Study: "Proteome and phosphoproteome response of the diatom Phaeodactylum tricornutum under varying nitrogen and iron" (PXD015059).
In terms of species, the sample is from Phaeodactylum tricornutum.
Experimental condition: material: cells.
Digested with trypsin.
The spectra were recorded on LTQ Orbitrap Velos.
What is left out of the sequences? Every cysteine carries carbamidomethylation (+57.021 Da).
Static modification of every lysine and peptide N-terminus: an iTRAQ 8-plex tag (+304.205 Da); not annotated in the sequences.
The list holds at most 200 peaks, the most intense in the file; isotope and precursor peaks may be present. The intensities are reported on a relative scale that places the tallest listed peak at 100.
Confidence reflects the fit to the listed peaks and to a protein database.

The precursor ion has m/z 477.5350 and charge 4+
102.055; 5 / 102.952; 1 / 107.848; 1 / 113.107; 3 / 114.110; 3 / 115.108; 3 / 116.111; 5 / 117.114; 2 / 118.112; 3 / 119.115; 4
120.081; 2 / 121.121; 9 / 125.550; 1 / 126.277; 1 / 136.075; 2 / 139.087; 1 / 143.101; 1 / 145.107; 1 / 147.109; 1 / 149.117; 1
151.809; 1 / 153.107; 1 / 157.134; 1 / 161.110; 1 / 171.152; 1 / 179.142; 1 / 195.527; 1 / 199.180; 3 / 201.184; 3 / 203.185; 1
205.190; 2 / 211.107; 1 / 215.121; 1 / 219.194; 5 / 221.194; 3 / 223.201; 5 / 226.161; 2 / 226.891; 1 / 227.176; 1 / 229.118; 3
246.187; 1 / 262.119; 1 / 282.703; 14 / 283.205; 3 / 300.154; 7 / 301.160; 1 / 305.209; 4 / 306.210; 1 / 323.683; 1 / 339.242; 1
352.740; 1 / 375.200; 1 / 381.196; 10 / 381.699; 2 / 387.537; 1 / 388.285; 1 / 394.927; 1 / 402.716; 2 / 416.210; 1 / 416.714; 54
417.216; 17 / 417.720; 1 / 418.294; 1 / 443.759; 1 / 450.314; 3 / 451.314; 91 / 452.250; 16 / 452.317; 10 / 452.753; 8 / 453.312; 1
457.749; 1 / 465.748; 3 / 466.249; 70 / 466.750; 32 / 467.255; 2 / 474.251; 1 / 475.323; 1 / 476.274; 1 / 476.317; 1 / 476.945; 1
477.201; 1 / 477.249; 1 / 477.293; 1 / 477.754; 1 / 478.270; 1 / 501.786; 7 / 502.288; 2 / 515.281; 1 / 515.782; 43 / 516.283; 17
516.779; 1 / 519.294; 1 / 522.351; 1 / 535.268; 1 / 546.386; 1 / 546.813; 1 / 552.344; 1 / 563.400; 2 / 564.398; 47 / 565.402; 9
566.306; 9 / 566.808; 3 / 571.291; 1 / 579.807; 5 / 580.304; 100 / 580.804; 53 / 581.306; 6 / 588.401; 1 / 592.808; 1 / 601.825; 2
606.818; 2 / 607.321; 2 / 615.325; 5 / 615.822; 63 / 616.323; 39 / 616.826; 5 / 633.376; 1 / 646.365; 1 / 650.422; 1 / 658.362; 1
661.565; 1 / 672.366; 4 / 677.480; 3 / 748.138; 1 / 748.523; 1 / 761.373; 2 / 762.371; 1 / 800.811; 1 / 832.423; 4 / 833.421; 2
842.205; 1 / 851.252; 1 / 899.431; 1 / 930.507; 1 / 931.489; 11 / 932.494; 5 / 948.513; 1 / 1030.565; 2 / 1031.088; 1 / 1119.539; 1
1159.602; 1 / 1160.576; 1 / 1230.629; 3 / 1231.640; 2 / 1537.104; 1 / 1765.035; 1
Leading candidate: FGHDAVVEALLK
Estimated probability: 99%
PTMs: only the fixed ones | Chemical formula: C74[13C]14H143N21[15N]2O23 | Monoisotopic mass: 1906.1138 Da | Share of listed intensity explained: 85% | Backbone bonds with an ion: 9 of 11 | Protein match: Ankyrin (PHATRDRAFT_8058, B7G1K0) | Neutral mass: 1906.111 Da | Stretches of unproven order: F1-H3
Ions assigned: 102.055 (imm E); 113.107 (tag reporter); 114.110 (tag reporter); 115.108 (tag reporter); 116.111 (tag reporter); 117.114 (tag reporter); 118.112 (tag reporter); 119.115 (tag reporter); 121.121 (tag reporter); 199.180 (internal LL-CO); 211.107 (internal VE-H2O); 226.161 (y(1)^2); 227.176 (internal LL); 229.118 (internal VE); 282.703 (y(2)^2); 283.205 (y(2)^2 13C); 300.154 (internal VEA); 301.160 (internal VEA 13C); 305.209 (whole tag); 306.210 (whole tag 13C); 323.683 (b(3)^2); 339.242 (y(3)^2); 381.196 (b(4)^2); 381.699 (b(4)^2 13C); 416.714 (b(5)^2); 417.216 (b(5)^2 13C); 417.720 (b(5)^2 13C2); 451.314 (y(1)); 452.317 (y(1) 13C); 466.249 (b(6)^2); 466.750 (b(6)^2 13C); 467.255 (b(6)^2 13C2); 515.782 (b(7)^2); 516.283 (b(7)^2 13C); 546.386 (y(2)-H2O); 564.398 (y(2)); 565.402 (y(2) 13C); 571.291 (b(8)-H2O^2); 580.304 (b(8)^2); 580.804 (b(8)^2 13C); 581.306 (b(8)^2 13C2); 606.818 (b(9)-H2O^2); 607.321 (b(9)-H2O^2 13C); 615.822 (b(9)^2); 616.323 (b(9)^2 13C); 616.826 (b(9)^2 13C2); 646.365 (b(3)); 672.366 (b(10)^2); 677.480 (y(3)); 748.523 (y(4)); 832.423 (b(5)); 833.421 (b(5) 13C); 931.489 (b(6)); 932.494 (b(6) 13C); 1030.565 (b(7)); 1159.602 (b(8)); 1230.629 (b(9)); 1231.640 (b(9) 13C)